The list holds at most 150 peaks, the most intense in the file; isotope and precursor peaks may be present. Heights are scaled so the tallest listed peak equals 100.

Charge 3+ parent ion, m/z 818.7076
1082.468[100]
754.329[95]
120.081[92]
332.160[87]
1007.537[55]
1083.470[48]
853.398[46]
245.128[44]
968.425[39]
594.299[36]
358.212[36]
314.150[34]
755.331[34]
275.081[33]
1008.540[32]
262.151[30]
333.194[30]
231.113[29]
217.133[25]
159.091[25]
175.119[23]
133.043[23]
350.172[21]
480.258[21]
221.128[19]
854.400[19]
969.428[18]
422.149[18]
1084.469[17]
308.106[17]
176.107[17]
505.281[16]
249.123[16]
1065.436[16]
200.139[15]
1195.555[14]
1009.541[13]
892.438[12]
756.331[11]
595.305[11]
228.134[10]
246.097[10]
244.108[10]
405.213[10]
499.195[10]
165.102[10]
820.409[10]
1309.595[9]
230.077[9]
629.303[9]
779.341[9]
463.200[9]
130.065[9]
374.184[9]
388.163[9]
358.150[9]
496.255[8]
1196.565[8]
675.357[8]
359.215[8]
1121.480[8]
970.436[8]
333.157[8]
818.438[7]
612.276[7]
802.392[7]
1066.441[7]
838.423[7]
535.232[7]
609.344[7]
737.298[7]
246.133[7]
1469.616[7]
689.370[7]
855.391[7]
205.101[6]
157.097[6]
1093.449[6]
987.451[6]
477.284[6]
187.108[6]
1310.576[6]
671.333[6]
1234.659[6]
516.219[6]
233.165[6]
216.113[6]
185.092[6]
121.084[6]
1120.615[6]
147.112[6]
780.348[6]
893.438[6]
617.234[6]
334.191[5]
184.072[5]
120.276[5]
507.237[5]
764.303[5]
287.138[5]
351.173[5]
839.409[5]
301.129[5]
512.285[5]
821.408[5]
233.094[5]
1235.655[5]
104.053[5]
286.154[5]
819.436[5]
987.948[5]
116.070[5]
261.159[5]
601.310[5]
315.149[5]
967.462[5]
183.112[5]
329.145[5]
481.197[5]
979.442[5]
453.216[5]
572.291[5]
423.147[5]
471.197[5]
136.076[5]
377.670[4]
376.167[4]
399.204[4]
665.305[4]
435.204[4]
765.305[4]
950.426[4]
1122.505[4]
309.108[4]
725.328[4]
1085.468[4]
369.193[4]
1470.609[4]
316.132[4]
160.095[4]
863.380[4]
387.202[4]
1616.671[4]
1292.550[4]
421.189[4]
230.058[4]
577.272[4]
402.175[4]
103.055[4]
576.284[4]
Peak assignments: 175.119: y1 +R; 262.151: y2 +S; 480.258: y4 +FA; 594.299: y5 +N; 754.329: y6 +C[+57.0215]; 377.670: y6 2+; 853.398: y7 +V; 968.425: y8 +D; 1082.468: y9 +N; 1195.555: y10 +I; 1309.595: y11 +N; 1469.616: y12 +C[+57.0215]; 987.451: y16 2+; 249.123: b2 +FT; 350.172: b3 +T; 725.328: b6 +MPF; 838.423: b7 +L; 576.284: y5-H2O; 577.272: y5-NH3; 737.298: y6-NH3; 1065.436: y9-NH3; 231.113: b2-H2O; 332.160: b3-H2O; 463.200: b4-H2O; 820.409: b7-H2O; 221.128: a2; 200.139: int(NI-CO); 205.101: int(TM-CO); 217.133: int(PF-CO); 228.134: int(NI); 230.077: int(ND); 233.094: int(TM); 233.165: int(FL-CO); 245.128: int(PF); 261.159: int(FL); 275.081: int(C[+57.0215]N); 308.106: int(FC[+57.0215]); 329.145: int(NDV); 333.157: int(NFA); 358.212: int(PFL); 376.167: int(MPF); 388.163: int(C[+57.0215]NI); 421.189: int(LFC[+57.0215]); 422.149: int(FC[+57.0215]N); 505.281: int(PFLF); 535.232: int(LFC[+57.0215]N); 104.053: imm(M); 120.081: imm(F); 133.043: imm(C(cam)); 121.084: imm(F) 13C; 246.133: int(PF) 13C; 309.108: int(FC[+57.0215]) 13C; 351.173: b3 13C; 359.215: int(PFL) 13C; 595.305: y5 13C; 755.331: y6 13C; 756.331: y6 13C2; 821.408: b7-H2O 13C; 854.400: y7 13C; 969.428: y8 13C; 970.436: y8 13C2; 987.948: y16 2+ 13C; 1066.441: y9-NH3 13C; 1083.470: y9 13C; 1084.469: y9 13C2; 1085.468: y9 13C3; 1196.565: y10 13C; 1470.609: y12 13C
Candidate peptides: {"FTTMPFLFC[+57.0215]NINDVC[+57.0215]NFASR": "high"}
Monoisotopic mass: 2453.0966 Da
Mass error: +1.8 ppm
Share of listed intensity explained: 67%
Bond coverage: 16 of 19
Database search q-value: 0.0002
Order taken from the database: F1-T2, P5-F6, F17-A18

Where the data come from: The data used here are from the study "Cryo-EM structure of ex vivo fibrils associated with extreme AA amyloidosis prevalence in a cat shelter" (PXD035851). Source species: Felis catus. Peptides were generated by digestion with trypsin. Which instrument and fragmentation? Q Exactive and HCD.